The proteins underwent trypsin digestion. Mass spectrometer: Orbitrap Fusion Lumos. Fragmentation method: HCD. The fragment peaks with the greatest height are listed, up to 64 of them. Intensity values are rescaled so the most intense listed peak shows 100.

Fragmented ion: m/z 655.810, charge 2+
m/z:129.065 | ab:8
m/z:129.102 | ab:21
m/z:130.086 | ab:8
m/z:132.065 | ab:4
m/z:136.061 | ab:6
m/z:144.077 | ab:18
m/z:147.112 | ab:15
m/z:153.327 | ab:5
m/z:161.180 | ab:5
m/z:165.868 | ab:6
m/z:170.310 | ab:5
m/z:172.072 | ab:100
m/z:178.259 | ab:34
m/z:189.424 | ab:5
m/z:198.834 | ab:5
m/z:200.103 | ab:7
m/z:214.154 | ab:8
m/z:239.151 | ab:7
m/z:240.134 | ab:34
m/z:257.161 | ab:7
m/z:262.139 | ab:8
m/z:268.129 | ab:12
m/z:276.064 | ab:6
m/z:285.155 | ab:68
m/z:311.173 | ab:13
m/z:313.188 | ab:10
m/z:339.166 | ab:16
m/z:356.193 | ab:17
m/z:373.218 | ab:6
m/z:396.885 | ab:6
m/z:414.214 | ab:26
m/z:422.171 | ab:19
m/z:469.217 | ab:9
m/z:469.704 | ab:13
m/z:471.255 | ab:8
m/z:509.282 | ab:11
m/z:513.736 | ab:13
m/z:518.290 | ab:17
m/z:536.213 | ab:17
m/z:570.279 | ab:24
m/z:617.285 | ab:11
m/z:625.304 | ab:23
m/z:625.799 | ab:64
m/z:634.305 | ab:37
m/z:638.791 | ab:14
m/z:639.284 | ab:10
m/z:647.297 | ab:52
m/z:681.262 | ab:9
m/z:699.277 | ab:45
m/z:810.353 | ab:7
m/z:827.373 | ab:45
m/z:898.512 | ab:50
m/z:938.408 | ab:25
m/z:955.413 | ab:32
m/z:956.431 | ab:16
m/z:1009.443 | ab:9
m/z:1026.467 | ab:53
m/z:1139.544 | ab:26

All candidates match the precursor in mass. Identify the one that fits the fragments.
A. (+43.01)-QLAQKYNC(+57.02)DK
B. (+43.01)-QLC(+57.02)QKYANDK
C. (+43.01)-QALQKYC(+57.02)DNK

(+43.01)-QLAQKYNC(+57.02)DK, listed as A. Matched b and y ion counts: 13 for A, 8 for B and 9 for C.

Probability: 0.90
Fragment annotation:
* 129.10 = y(1)-H2O
* 130.09 = y(1)-NH3
* 144.08 = a(1)
* 147.11 = y(1)
* 172.07 = b(1)
* 200.10 = int(AQ)
* 257.16 = a(2)
* 262.14 = y(2)
* 268.13 = b(2)-NH3
* 276.06 = int(C(+57.02)D)
* 285.16 = b(2)
* 313.19 = int(LAQ)
* 339.17 = b(3)-NH3
* 356.19 = b(3)
* 422.17 = y(3)
* 469.22 = y(7)-H2O(2+)
* 469.70 = y(7)-NH3(2+)
* 513.74 = y(8)(2+)
* 536.21 = y(4)
* 570.28 = y(9)(2+)
* 647.30 = prec-NH3(2+)
* 681.26 = y(5)-H2O
* 699.28 = y(5)
* 827.37 = y(6)
* 938.41 = y(7)-NH3
* 1009.44 = y(8)-NH3
* 1026.47 = y(8)
* 1139.54 = y(9)